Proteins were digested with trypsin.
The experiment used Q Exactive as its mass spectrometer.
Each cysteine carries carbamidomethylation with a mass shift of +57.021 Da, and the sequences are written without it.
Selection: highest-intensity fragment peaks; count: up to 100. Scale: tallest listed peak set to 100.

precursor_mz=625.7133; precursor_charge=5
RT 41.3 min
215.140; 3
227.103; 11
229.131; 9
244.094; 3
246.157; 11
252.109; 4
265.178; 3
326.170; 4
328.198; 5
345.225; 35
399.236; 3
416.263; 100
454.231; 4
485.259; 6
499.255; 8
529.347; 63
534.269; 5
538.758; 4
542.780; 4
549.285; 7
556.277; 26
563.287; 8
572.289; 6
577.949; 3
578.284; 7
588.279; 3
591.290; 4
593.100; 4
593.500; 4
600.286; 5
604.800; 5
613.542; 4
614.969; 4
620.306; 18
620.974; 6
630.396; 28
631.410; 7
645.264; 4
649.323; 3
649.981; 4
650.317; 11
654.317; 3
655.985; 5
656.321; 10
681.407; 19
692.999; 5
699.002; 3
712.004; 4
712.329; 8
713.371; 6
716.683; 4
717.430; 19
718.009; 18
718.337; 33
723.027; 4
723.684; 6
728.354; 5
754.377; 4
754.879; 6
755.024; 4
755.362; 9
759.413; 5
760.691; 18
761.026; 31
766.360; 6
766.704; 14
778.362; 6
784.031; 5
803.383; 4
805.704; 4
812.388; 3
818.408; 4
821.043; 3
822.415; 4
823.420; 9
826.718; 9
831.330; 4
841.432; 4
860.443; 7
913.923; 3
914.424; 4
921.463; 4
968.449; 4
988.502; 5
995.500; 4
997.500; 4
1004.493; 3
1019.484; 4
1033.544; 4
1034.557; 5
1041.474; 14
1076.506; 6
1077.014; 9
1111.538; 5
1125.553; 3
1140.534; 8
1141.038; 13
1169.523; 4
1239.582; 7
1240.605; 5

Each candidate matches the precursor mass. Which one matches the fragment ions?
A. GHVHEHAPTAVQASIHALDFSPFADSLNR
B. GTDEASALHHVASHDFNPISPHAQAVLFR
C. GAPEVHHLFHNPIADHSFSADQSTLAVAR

Candidate C.

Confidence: near certain, 99%
Fragment matches: y4 416.263; y5 529.347; y3 345.225; b21^3 M+1 761.026; y6 630.396; y7 717.430; b11^2 620.306; b21^3 760.691; b21^2 M+1 1141.038; internal PE 227.103; y2 246.157; y2-17 229.131; b8-18 823.420; b10^2 563.287; b21^2 1140.534; internal PEVHHL 713.371; b9 988.502; internal PEVHH 600.286; y3-17 328.198; internal PIADH 534.269; b7 728.354; b15^2 818.408; internal HN 252.109; b6 591.290; b22^3 803.383; b8 841.432; internal PEV 326.170; b5 454.231; internal DQ 244.094; y4-17 399.236; y5^2 265.178; b10 1125.553; internal TL 215.140